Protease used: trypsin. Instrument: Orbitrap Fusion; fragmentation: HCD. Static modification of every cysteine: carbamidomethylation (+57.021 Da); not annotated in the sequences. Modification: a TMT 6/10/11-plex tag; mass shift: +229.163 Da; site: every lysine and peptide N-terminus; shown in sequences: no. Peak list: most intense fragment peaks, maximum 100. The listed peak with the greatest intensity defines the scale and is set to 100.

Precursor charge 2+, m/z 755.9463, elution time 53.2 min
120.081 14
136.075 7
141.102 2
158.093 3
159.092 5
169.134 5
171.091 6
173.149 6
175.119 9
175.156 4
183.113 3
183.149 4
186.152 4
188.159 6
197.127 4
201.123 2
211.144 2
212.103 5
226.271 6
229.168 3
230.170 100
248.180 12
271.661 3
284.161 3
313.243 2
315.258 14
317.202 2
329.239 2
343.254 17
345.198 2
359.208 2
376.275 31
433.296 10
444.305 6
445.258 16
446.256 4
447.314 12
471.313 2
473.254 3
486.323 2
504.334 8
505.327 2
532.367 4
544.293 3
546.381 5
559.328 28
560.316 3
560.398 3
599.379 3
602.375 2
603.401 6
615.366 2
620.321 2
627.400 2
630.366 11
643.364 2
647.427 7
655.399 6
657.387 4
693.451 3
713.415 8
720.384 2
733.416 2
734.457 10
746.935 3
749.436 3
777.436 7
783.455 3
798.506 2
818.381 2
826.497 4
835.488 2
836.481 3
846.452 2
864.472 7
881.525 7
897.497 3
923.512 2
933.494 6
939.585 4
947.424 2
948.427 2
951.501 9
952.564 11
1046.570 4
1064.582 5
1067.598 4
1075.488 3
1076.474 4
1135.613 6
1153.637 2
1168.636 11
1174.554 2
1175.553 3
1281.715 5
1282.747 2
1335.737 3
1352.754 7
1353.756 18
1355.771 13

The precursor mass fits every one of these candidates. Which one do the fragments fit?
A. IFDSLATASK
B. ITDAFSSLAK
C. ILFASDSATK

The answer is B, ITDAFSSLAK. Matched fragment ions of the b and y series: 4 for A, 18 for B and 5 for C.

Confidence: 99%
Interpreted peaks: tag ion at 230.17, y1 at 376.28, b3 at 559.33, b1 at 343.25, immonium F at 120.08, a1 at 315.26, y2 at 447.31, b4 at 630.37, y7 at 952.56, y9 at 1168.64, y5 at 734.46, b7 at 951.50, y4 at 647.43, b5 at 777.44, y6 at 881.53, b6 at 864.47, b2 at 444.31, b7-H2O at 933.49, b9 at 1135.61, b8 at 1064.58, b8-H2O at 1046.57, y8 at 1067.60, y3 at 560.40, precursor-H2O++ at 746.94, a5 at 749.44, b6-H2O at 846.45